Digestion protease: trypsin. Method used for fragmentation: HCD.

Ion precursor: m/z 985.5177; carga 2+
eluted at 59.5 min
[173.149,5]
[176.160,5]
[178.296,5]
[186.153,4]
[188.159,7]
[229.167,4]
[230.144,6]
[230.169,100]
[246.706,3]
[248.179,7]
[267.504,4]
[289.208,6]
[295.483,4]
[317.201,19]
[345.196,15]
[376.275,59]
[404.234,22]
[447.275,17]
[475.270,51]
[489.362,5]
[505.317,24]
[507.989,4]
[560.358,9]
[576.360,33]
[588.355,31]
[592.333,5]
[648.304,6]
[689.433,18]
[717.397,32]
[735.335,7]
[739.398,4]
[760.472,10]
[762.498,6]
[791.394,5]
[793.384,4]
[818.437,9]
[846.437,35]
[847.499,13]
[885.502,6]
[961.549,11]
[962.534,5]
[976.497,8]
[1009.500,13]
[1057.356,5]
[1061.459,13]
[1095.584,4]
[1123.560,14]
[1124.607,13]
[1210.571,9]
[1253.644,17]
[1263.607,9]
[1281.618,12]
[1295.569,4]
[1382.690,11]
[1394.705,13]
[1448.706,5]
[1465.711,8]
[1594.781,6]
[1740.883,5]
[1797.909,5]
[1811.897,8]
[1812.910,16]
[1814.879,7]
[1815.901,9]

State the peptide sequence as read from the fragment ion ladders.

Precursor (2+) at m/z 985.5177: neutral mass 1969.021 Da.

In the y series, reading runs from the C-terminus and begins at water plus a proton (19.018):
y1 376.275: +357.257 = K(+229.16)
y2 505.317: +129.042 = E
y3 576.360: +71.043 = A
y4 689.433: +113.073 = L/I
y5 760.472: +71.039 = A
y6 847.499: +87.027 = S
y7 961.549: +114.050 = N
y8 1124.607: +163.058 = Y
y9 1253.644: +129.037 = E
y10 1382.690: +129.046 = E
Final y -> MH+: 587.34 = an unread stretch

b series, N-terminal end first, starting from the mass of a proton (1.007):
b1 317.201: +316.194 = S with the terminal +229.16
b2 404.234: +87.033 = S
b3 475.270: +71.036 = A
b4 588.355: +113.085 = L/I
b5 717.397: +129.042 = E
b6 846.437: +129.040 = E
b7 1009.500: +163.063 = Y
b8 1123.560: +114.060 = N
b10 1281.618: +158.058 = possibly A + S, or G + T
b11 1394.705: +113.087 = L/I
b13 1594.781: +200.076 = possibly A + E
Spacing between the final b ion and MH+ minus water: 357.24 = K(+229.16)

This spectrum was matched to (+229.16)-SSAIEEYNSALAEK(+229.16), which has a computed mass of 1969.041 Da. Note that the steps do not separate L from I.

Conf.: 0.90
Identified fragments:
m/z 230.17: whole tag
m/z 289.21: a1
m/z 317.20: b1
m/z 376.28: y1
m/z 404.23: b2
m/z 447.28: a3
m/z 475.27: b3
m/z 505.32: y2
m/z 560.36: a4
m/z 576.36: y3
m/z 588.36: b4
m/z 689.43: y4
m/z 717.40: b5
m/z 739.40: y11-H2O++
m/z 760.47: y5
m/z 818.44: y13-H2O++
m/z 846.44: b6
m/z 847.50: y6
m/z 961.55: y7
m/z 1009.50: b7
m/z 1123.56: b8
m/z 1124.61: y8
m/z 1210.57: b9
m/z 1253.64: y9
m/z 1263.61: b10-H2O
m/z 1281.62: b10
m/z 1382.69: y10
m/z 1394.71: b11
m/z 1448.71: b12-NH3
m/z 1465.71: b12
m/z 1594.78: b13